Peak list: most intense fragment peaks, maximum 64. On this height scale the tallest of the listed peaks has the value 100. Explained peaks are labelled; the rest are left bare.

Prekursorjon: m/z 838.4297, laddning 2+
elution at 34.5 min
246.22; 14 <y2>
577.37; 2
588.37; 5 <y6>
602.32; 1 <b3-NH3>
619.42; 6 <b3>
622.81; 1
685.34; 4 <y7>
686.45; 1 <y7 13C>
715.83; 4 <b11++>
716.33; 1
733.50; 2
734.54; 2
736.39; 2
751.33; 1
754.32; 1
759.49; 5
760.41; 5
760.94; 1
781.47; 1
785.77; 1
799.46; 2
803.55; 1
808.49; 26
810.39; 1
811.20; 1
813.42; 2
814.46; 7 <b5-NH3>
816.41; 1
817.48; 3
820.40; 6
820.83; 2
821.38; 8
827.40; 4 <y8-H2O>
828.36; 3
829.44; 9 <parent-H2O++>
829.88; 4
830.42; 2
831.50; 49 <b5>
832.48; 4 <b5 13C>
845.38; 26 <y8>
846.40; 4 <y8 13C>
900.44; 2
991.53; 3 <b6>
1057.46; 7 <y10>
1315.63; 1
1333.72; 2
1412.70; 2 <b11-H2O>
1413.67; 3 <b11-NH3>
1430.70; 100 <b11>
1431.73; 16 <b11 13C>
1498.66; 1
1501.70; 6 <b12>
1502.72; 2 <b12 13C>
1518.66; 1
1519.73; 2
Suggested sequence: (tmtpro)-SARPDC(cam)PGVADAR, 99%
Modifications: a TMTpro tag on the N-terminus and carbamidomethylation on C6; Chemical formula: C62[13C]7H115N21[15N]2O23S; Calculated mass: 1674.8432 Da; Precursor mass error: +1.0 ppm; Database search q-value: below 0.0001; Protein match: Uncharacterized protein (KY5_0160c, A0A291Q100); Taxon: Streptomyces formicae; Order not shown by the fragments: S1-R3, P4-D5, G8-D11

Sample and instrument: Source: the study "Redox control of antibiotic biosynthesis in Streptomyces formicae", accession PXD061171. Sample species: Streptomyces formicae. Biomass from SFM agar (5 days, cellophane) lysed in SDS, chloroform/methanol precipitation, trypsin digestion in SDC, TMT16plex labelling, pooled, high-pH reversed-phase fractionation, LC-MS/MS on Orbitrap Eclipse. Recorded for this sample: material: whole-cell biomass; medium: SFM agar; time: 5 days growth. Proteins were subjected to digestion with trypsin. The fragmentation method was CID, and the measurements were made on Orbitrap Eclipse. Fragment tolerance: 0.5 m/z.